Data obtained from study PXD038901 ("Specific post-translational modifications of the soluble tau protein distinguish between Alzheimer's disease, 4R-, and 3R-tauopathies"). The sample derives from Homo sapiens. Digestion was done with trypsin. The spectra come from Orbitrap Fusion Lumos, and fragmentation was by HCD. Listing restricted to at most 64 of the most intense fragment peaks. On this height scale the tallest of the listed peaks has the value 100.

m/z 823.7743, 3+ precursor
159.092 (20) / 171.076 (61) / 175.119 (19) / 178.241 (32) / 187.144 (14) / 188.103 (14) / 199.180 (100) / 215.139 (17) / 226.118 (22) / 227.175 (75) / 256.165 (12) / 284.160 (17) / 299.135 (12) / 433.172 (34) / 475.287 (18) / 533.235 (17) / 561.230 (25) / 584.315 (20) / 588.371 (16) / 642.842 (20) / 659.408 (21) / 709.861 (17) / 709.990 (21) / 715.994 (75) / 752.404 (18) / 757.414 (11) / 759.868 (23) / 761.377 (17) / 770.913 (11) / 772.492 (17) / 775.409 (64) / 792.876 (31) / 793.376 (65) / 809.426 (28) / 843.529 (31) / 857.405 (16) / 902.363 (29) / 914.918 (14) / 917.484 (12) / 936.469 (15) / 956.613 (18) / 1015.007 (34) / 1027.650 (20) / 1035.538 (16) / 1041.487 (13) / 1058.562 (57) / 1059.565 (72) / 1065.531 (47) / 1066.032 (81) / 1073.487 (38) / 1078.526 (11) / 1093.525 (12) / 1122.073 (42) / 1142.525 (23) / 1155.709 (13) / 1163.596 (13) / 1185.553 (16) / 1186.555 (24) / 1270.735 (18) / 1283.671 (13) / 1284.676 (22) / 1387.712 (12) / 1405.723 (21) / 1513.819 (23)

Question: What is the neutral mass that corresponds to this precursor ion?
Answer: Neutral mass: 2468.301 Da; formula: (m/z − 1.00728) × 3.

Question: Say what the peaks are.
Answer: 475.287 y4 | 588.371 y5 +I | 659.408 y6 +A | 772.492 y7 +L | 843.529 y8 +A | 956.613 y9 +L | 1027.650 y10 +A | 1155.709 y11 +Q | 1270.735 y12 +D | 1513.819 y14 +DQ | 757.414 y14^2 | 1015.007 y19^2 | 1065.531 y20^2 +T | 1122.073 y21^2 +I | 227.175 b2 +II | 199.180 a2 | 256.165 internal ALA | 1066.032 y20^2+i

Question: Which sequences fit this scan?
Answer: IIITGDEDVDQDQALALAIKEAK [0.99]